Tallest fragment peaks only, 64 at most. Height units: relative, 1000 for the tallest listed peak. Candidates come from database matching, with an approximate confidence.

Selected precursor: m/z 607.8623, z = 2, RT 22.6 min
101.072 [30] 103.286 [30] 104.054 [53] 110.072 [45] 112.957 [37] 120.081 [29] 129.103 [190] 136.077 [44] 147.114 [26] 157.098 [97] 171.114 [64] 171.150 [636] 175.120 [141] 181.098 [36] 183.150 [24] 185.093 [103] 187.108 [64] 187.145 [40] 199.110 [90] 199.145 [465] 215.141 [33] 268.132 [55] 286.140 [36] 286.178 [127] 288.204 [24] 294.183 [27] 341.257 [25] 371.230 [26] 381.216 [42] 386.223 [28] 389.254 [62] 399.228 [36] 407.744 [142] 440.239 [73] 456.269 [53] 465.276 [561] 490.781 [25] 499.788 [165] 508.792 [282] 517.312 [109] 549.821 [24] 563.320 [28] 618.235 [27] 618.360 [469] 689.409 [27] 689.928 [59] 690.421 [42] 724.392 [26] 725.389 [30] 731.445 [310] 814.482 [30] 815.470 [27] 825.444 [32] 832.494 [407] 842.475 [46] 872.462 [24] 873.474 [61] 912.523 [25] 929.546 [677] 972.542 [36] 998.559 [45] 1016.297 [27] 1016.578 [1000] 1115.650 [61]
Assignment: VVSPTLTQTLR
P(correct): 99%
Modified residues: none
Elemental formula: C53H95N15O17
Theoretical neutral mass: 1213.7030 Da
Precursor mass error: +5.8 ppm
Backbone bonds with an ion: 10 of 10
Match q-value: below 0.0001
Protein match: precorrin-2 dehydrogenase (SAMN02745219_03065, A0A1M6L6T5)
Observed mass: 1213.710 Da
Peak identities: 175.12 is y1; 288.20 is y2; 389.25 is y3; 517.31 is y4; 618.36 is y5; 731.45 is y6; 832.49 is y7; 929.55 is y8; 465.28 is y8(2+); 1016.58 is y9; 508.79 is y9(2+); 1115.65 is y10; 199.15 is b2; 286.18 is b3; 814.48 is y7-H2O; 815.47 is y7-NH3; 407.74 is y7-H2O(2+); 912.52 is y8-NH3; 456.27 is y8-H2O(2+); 998.56 is y9-H2O; 499.79 is y9-H2O(2+); 171.15 is a2; 157.10 is internal-SP-CO; 171.11 is internal-PT-CO; 181.10 is internal-PT-H2O; 185.09 is internal-SP; 187.11 is internal-VS; 187.15 is internal-TL-CO; 199.11 is internal-PT; 215.14 is internal-TL; 268.13 is internal-SPT-H2O; 286.14 is internal-SPT; 399.23 is internal-SPTL; 101.07 is Imm-Q

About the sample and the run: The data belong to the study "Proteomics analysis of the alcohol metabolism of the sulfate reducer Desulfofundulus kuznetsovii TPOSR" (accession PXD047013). The sample derives from Desulfofundulus sp. TPOSR. The sample: strain: TPOSR (DSM 110707); genome: GCF_011393055.1; material: cells; treatment: lactate (20 mM) as electron donor; time: mid-exponential phase. Protein cleavage by trypsin. Mass spectrometer: Orbitrap Exploris 480. Fragmentation method: HCD.